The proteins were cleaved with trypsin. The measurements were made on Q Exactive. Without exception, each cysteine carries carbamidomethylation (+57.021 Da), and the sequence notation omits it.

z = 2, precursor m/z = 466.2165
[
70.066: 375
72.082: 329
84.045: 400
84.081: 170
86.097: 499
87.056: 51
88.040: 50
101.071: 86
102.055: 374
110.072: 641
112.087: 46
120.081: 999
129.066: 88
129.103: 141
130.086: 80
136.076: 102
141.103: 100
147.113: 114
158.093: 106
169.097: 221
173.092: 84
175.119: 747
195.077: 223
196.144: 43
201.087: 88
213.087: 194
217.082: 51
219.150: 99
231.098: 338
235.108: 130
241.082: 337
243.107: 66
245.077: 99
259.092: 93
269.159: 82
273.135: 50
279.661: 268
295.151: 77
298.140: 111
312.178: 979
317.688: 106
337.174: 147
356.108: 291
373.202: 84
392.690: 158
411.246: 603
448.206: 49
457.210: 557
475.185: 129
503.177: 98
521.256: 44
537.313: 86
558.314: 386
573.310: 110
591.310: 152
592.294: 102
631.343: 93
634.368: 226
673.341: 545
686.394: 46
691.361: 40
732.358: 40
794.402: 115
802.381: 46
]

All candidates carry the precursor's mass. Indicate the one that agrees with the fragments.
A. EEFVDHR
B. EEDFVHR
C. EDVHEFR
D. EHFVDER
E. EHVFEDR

Choice B, EEDFVHR. Tally of matched b and y ions: 6 for A, 9 for B, 3 for C, 2 for D and 2 for E.

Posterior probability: 99%
Assigned peaks:
* 120.081 = imm(F)
* 312.178 = y(2)
* 175.119 = y(1)
* 110.072 = imm(H)
* 411.246 = y(3)
* 457.210 = parent-H2O^2
* 673.341 = y(5)
* 84.045 = imm(E-H2O)
* 558.314 = y(4)
* 102.055 = a(1)
* 231.098 = a(2)
* 241.082 = b(2)-H2O
* 72.082 = imm(V)
* 356.108 = b(3)-H2O
* 279.661 = y(4)^2
* 392.690 = y(6)-H2O^2
* 337.174 = y(5)^2
* 158.093 = y(1)-NH3
* 245.077 = internal ED
* 503.177 = b(4)-H2O
* 259.092 = b(2)
* 295.151 = y(2)-NH3
* 217.082 = internal ED-CO
* 88.040 = imm(D)
* 112.087 = imm(R-NH3)
* 802.381 = y(6)